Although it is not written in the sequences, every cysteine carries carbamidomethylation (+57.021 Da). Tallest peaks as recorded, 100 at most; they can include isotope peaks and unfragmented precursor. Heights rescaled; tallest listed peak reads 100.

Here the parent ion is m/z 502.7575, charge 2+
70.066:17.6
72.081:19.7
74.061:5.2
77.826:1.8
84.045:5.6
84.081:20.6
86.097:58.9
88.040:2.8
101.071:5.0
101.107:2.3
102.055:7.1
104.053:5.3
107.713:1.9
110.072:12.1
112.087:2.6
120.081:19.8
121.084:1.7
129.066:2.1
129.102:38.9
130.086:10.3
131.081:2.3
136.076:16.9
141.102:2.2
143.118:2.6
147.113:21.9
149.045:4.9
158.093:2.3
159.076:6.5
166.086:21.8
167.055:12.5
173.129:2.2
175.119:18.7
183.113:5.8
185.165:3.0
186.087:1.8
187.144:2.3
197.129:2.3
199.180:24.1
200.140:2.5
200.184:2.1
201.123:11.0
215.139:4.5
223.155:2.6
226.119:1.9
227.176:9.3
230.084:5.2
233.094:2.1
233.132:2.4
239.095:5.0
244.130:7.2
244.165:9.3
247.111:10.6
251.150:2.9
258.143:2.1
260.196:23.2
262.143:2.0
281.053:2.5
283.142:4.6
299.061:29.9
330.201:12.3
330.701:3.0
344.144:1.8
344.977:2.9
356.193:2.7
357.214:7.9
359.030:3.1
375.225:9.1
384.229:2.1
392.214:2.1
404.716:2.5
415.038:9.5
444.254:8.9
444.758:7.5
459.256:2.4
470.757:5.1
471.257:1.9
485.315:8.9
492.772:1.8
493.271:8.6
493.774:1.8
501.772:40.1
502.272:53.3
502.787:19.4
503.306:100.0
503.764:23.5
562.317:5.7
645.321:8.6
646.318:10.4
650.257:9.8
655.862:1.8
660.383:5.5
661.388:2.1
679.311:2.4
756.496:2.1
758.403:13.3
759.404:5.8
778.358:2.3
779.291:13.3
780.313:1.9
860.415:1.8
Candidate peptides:
1) VM[+15.9949]LGETNPK	secure
Precursor mass error: -0.4 ppm; Share of listed intensity explained: 29%; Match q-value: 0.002; Protein: Nucleoside diphosphate kinase (A0A7M7GFR3); Residues: 170-178; Residues whose order the peaks leave open: V1-M2, G4-E5, T6-N7
Explained peaks:
  147.113 y1
  244.165 y2
  459.256 y4
  645.321 y6
  758.403 y7
  247.111 b2
  129.102 y1-H2O
  130.086 y1-NH3
  183.113 b2-CH4SO
  470.757 parent-CH4SO(2+)
  70.066 P immonium
  72.081 V immonium
  74.061 T immonium
  84.045 E-H2O immonium
  84.081 K-NH3 immonium
  86.097 L/I immonium
  101.107 K immonium
  102.055 E immonium
  104.053 M immonium
  471.257 parent-CH4SO(2+) isotope
  759.404 y7 isotope

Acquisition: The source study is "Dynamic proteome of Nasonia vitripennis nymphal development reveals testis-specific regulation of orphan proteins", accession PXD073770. Species of origin: Nasonia vitripennis. Enzymatic digestion was performed using trypsin. Acquisition was done on Q Exactive HF.